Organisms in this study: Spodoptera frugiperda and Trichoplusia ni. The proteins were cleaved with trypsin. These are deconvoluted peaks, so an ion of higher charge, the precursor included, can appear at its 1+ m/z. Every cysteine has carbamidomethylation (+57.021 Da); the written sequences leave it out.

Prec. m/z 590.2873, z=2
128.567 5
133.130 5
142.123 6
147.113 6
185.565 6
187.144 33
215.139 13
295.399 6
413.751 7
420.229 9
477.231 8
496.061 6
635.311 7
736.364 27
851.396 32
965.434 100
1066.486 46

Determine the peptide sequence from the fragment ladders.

The precursor, m/z 590.2873 with charge state 2+, has neutral mass 1178.560 Da.

y ladder, starting at 19.018 for water plus a proton, read from the C-terminus:
y1 147.113: +128.095 = K
y3 420.229: +273.116 = a gap that fits C(+57.02) + L/I, or S + W (order open)
y5 635.311: +215.082 = a gap that fits N + T, or Q + S (order open)
y6 736.364: +101.053 = T
y7 851.396: +115.032 = D
y8 965.434: +114.038 = N
y9 1066.486: +101.052 = T
Last y ion to MH+: 113.08 = L/I

Together the steps give LTNDT[215.082][273.116]K, with each open stretch written as its mass. Any L could be I.

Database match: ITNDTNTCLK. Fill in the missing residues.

The gap of 215.082 is NT, calculated 215.091.
The gap of 273.116 is C[Carbamidomethyl]L, calculated 273.115.
Calculated mass 1178.560 Da; observed 1178.560 Da.

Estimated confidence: confident, 99%
Peak labels: y(1) = 147.113, a(2) = 187.144, b(2) = 215.139, y(3) = 420.229, y(5) = 635.311, y(6) = 736.364, y(7) = 851.396, y(8) = 965.434, y(9) = 1066.486